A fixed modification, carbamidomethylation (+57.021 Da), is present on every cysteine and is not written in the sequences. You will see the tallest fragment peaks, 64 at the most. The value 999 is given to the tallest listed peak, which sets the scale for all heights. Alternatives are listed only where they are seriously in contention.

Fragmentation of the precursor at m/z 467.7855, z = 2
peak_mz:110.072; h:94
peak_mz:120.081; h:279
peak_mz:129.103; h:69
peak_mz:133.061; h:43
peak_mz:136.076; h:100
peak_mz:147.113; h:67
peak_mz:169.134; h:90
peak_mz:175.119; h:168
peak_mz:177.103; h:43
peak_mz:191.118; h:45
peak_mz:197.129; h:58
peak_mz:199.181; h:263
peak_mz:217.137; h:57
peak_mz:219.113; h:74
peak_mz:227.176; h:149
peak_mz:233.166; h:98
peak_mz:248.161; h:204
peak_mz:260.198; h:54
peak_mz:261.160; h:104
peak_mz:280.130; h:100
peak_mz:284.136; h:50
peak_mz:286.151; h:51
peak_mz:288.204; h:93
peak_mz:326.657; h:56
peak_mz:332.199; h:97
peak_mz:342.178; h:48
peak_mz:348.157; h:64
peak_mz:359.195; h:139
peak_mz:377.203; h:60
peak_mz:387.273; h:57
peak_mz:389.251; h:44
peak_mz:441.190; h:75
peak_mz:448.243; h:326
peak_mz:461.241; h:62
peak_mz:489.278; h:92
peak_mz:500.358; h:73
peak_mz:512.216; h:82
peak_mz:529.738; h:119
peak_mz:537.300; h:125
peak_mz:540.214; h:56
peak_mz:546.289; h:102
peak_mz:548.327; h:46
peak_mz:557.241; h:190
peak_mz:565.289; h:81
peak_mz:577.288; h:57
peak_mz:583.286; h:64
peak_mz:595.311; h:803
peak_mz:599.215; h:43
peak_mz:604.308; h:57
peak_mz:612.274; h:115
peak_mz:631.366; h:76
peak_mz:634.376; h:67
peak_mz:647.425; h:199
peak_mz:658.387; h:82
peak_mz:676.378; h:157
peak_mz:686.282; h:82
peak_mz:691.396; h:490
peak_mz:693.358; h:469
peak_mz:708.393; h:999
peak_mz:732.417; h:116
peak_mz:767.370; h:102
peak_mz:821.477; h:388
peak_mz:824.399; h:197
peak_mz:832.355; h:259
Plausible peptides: {"ILIFAETK": 0.99}
Formula: C45H75N9O12
Calculated mass: 933.5535 Da
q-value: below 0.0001
Protein match: RNA helicase (BN1205_060670, B9PVZ6)
Protein positions: 378-385
Protein's organism: Toxoplasma gondii
Neutral mass: 933.556 Da
Ions assigned:
- y6+, 708.393
- y5+, 595.311
- y7+, 821.477
- y4+, 448.243
- immonium F, 120.081
- a2+, 199.181
- y2+, 248.161
- b2+, 227.176
- y3-H2O+, 359.195
- internal IF, 261.160
- internal IF-CO, 233.166
- internal IFA, 332.199
- internal FA, 219.113
- y1-H2O+, 129.103
- y1+, 147.113
- internal FAE, 348.157
- internal IFAE, 461.241
- y3+, 377.203
- internal FA-CO, 191.118

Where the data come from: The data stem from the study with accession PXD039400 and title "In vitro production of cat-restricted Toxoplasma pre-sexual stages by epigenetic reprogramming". The study covers Homo sapiens and Toxoplasma gondii RH. The sample: strain: RH AP2XII-1 mAID / AP2XI-2 mAID; material: infected human foreskin fibroblast cells; genotype: AP2XII-1 and AP2XI-2 conditional double knockdown (auxin-inducible degron); treatment: indole-3-acetic acid (AP2 depletion); time: 48 h; medium: DMEM with 10% fetal bovine serum. Protein cleavage by trypsin. Instrument for these spectra: Q Exactive HF.